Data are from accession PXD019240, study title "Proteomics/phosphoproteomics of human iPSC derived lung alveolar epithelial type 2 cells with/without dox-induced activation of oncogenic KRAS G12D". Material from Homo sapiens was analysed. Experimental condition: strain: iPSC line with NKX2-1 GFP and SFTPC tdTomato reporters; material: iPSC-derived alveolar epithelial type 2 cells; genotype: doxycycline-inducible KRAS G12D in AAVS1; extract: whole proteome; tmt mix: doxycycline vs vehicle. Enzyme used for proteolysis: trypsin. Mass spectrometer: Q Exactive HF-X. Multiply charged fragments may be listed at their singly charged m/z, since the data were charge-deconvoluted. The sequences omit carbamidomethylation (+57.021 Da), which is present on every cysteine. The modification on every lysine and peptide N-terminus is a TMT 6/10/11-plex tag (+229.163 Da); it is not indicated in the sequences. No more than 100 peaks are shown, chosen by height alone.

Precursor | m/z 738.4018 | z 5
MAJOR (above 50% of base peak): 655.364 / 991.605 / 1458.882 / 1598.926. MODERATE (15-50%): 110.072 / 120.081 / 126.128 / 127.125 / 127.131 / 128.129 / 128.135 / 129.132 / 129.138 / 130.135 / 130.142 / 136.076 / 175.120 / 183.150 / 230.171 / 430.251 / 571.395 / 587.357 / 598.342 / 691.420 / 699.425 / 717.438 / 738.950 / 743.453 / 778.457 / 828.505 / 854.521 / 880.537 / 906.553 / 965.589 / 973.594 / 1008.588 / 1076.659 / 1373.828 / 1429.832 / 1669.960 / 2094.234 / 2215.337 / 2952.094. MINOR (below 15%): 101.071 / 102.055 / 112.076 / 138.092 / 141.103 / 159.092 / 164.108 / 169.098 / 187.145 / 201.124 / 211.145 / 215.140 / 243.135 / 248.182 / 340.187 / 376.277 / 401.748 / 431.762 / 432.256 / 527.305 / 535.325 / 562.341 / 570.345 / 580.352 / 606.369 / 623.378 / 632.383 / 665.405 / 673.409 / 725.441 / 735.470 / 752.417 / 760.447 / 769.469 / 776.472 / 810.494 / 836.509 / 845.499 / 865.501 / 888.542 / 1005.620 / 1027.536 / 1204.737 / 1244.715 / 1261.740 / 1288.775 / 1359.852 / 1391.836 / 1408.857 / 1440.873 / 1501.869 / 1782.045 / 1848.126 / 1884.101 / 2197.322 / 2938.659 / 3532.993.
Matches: {"EAPAGPLEEDDLEPLTLAPAPAPRPPQDLIGLR": "very likely"}
Elemental formula: C162[13C]4H268N41[15N]O52; Calculated mass: 3686.9722 Da; Error: +0.1 ppm; Matched intensity: 33%; Bond coverage: 12 of 32; Taxon: Homo sapiens; Precursor neutral mass: 3686.973 Da; Order taken from the database: E1-A2, E8-T16, L17-A20, P21-A22, P23-R24, P25-D28, L29-L32
Peak annotations: {"101.071": "imm Q", "102.055": "imm E", "126.128": "reporter ion", "127.125": "reporter ion", "127.131": "reporter ion", "128.129": "reporter ion", "128.135": "reporter ion", "129.132": "reporter ion", "129.138": "reporter ion", "130.135": "reporter ion", "130.142": "reporter ion", "175.120": "y1", "230.171": "intact tag", "430.251": "b2", "527.305": "b3", "570.345": "a4", "571.395": "y5", "598.342": "b4", "655.364": "b5", "752.417": "b6", "865.501": "b7", "1008.588": "y9", "1244.715": "y11-NH3", "1261.740": "y11", "1429.832": "y13", "1782.045": "y17"}